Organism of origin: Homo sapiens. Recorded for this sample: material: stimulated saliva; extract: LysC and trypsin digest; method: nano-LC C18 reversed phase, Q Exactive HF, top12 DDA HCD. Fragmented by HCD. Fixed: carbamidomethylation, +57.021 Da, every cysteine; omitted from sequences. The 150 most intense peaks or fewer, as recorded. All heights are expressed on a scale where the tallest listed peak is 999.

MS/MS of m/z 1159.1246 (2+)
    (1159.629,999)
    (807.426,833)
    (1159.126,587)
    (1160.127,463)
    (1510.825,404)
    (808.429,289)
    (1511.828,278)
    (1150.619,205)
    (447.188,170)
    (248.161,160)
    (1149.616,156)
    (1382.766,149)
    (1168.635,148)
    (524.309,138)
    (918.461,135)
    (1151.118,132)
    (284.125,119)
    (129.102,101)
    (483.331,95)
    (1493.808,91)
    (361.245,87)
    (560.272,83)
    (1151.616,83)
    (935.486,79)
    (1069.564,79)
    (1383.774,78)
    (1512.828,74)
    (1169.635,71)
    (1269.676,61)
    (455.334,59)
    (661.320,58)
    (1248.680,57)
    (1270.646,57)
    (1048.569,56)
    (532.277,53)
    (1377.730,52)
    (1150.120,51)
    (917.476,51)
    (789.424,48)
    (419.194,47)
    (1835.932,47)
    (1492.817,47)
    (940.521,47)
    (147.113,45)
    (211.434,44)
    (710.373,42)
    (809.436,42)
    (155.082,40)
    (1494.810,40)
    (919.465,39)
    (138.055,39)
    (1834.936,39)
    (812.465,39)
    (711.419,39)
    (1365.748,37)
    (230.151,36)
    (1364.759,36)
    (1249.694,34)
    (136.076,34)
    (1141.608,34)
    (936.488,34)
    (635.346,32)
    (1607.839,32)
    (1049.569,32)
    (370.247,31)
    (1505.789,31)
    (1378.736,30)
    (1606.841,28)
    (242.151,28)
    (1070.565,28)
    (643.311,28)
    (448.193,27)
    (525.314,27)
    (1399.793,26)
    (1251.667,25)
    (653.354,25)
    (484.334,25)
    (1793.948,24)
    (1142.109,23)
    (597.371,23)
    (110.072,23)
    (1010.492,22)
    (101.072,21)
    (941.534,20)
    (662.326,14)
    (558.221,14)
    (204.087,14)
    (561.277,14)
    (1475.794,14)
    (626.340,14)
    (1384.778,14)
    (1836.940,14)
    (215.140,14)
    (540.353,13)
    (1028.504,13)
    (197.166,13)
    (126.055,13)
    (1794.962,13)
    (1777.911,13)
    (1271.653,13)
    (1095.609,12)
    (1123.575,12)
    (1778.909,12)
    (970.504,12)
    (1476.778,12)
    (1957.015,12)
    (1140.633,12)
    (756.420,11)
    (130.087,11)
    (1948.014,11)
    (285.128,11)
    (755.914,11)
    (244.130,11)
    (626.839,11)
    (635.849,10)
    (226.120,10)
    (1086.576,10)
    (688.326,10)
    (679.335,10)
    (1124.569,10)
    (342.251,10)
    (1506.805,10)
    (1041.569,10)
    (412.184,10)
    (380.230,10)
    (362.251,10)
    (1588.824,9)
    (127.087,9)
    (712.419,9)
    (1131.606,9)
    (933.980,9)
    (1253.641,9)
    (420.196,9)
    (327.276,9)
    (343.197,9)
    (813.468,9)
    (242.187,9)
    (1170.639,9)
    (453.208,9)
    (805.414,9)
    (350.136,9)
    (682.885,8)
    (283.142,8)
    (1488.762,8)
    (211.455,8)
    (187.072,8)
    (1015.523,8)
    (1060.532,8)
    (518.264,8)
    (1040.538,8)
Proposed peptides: {"KLGALGGNTQEVTLQPGEYITK": "near certain"}
Modifications: none
Calculated monoisotopic mass: 2316.2325 Da
Explained intensity: 92%
Bond coverage: 19 of 21
Protein match: Pancreatic adenocarcinoma up-regulated factor (ZG16B, Q96DA0)
Protein positions: 64-85
Stretches of unproven order: K1-L2, G3-A4
What each peak is: 1159.63 precursor^2 M+1, 807.43 y7, 1159.13 precursor^2, 1160.13 precursor^2 M+2, 1510.83 b15, 808.43 y7 M+1, 1511.83 b15 M+1, 1150.62 precursor-NH3^2, 447.19 PGEY internal, 248.16 y2, 1149.62 y10, 1382.77 b14, 1168.64 b12, 524.31 y4, 918.46 y8-NH3, 1151.12 precursor-NH3^2 M+1, 284.13 PGE internal, 129.10 y1-H2O, 483.33 b5, 1493.81 b15-NH3, 361.25 y3, 560.27 PGEYI internal, 1151.62 precursor-NH3^2 M+2, 935.49 y8, 1069.56 b11, 1383.77 b14 M+1, 1512.83 b15 M+2, 1169.64 b12 M+1, 1269.68 b13, 455.33 a5, 661.32 PGEYIT internal, 1248.68 y11, 1048.57 y9, 1377.73 y12, 917.48 y8-H2O, 789.42 y7-H2O, 1835.93 y17 M+1, 1492.82 b15-H2O, 940.52 b10, 147.11 y1, 710.37 y6, 809.44 y7 M+2, 155.08 PG internal, 1494.81 b15-NH3 M+1, 919.47 y8-NH3 M+1, 1834.94 y17, 812.47 b9, 711.42 b8, 1365.75 b14-NH3, 230.15 y2-H2O, 1364.76 b14-H2O, 1249.69 y11 M+1, 136.08 imm. Y, 936.49 y8 M+1, 635.35 b13^2, 1607.84 y14 M+1, 1049.57 y9 M+1, 370.25 b4, 1505.79 y13, 1378.74 y12 M+1, 1606.84 y14, 242.15 LQ internal, 1070.57 b11 M+1, 448.19 PGEY internal M+1, 525.31 y4 M+1, 1251.67 b13-H2O, 653.35 y5, 484.33 b5 M+1, 1793.95 b18, 597.37 b7, 101.07 imm. Q, 662.33 PGEYIT internal M+1, 561.28 PGEYI internal M+1, 626.34 b13-H2O^2, 1384.78 b14 M+2, 1836.94 y17 M+2, 215.14 TL internal, 540.35 b6, 1794.96 b18 M+1, 1777.91 y16, 1778.91 y16 M+1, 970.50 b19-NH3^2, 1957.02 b19, 1140.63 a12, 756.42 b15^2 M+1, 130.09 y1-NH3, 1948.01 y18, 285.13 PGE internal M+1, 755.91 b15^2, 626.84 b13-H2O^2 M+1, 635.85 b13^2 M+1, 226.12 QP internal, 1086.58 y21-NH3^2, 342.25 a4, 1506.81 y13 M+1, 1041.57 a11, 412.18 QPGE internal, 362.25 y3 M+1, 1588.82 y14-H2O, 127.09 PG-CO internal, 712.42 b8 M+1, 1131.61 y10-H2O, 343.20 TLQ internal, 813.47 b9 M+1, 242.19 b2, 1170.64 b12 M+2, 350.14 GEY internal, 682.89 b14-H2O^2, 283.14 QPG internal, 1488.76 y13-NH3, 187.07 GE internal